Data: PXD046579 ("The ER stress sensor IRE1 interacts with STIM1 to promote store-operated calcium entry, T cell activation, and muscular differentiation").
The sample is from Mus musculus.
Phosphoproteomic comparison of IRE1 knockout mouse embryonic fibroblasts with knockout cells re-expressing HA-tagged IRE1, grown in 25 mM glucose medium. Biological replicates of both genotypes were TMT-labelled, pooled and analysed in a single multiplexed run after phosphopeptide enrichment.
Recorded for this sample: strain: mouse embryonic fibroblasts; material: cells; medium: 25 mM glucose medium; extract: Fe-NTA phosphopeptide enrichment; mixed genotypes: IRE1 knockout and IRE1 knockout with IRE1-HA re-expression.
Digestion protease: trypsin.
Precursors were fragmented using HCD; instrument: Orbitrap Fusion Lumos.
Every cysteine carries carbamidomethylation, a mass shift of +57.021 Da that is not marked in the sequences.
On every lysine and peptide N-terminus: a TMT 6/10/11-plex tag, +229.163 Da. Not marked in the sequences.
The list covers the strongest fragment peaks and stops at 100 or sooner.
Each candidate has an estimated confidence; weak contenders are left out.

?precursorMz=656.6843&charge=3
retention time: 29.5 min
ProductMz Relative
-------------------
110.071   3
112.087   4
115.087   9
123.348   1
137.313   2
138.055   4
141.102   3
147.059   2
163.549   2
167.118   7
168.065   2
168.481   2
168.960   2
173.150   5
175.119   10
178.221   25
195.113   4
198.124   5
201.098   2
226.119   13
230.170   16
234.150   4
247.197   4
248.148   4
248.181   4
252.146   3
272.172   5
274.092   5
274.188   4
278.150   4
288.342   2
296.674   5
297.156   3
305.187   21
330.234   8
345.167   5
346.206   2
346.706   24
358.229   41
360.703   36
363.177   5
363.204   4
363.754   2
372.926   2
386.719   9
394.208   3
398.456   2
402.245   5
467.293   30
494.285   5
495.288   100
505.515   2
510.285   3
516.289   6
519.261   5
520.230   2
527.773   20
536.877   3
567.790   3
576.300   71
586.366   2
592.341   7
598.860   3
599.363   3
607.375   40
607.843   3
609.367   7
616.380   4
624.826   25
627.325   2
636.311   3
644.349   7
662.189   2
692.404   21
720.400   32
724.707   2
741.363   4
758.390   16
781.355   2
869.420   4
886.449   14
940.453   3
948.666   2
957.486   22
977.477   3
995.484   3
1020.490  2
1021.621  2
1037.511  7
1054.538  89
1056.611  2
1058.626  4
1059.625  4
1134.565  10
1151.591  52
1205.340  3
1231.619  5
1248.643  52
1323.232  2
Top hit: QHPQPPPAQNQNQVR - 0.99
Elemental formula: C81[13C]4H135N28[15N]O25; Calculated monoisotopic mass: 1967.0288 Da; Error: +1.1 ppm; Backbone bonds with an ion: 14 of 14; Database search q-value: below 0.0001; From protein: Zyxin (Zyx, Q62523); Residues: 321-335; Residues the ladder does not order: none
Fragment matches: 175.119 y1 | 274.188 y2 | 402.245 y3 | 516.289 y4 | 644.349 y5 | 758.390 y6 | 886.449 y7 | 957.486 y8 | 1054.538 y9 | 527.773 y9++ | 1151.591 y10 | 576.300 y10++ | 1248.643 y11 | 624.826 y11++ | 358.229 b1 | 495.288 b2 | 248.148 b2++ | 592.341 b3 | 296.674 b3++ | 720.400 b4 | 360.703 b4++ | 627.325 y5-NH3 | 741.363 y6-NH3 | 869.420 y7-NH3 | 940.453 y8-NH3 | 1037.511 y9-NH3 | 519.261 y9-NH3++ | 1134.565 y10-NH3 | 567.790 y10-NH3++ | 1231.619 y11-NH3 | 330.234 a1 | 467.293 a2 | 692.404 a4 | 167.118 internal-PP-CO | 195.113 internal-PP | 198.124 internal-PQ-CO | 226.119 internal-PQ | 297.156 internal-PAQ | 363.177 internal-HPQ | 363.204 internal-PPPA | 394.208 internal-PPAQ | 636.311 internal-PPAQNQ | 110.071 Imm-H | 112.087 Imm-R-NH3 | 230.170 intact tag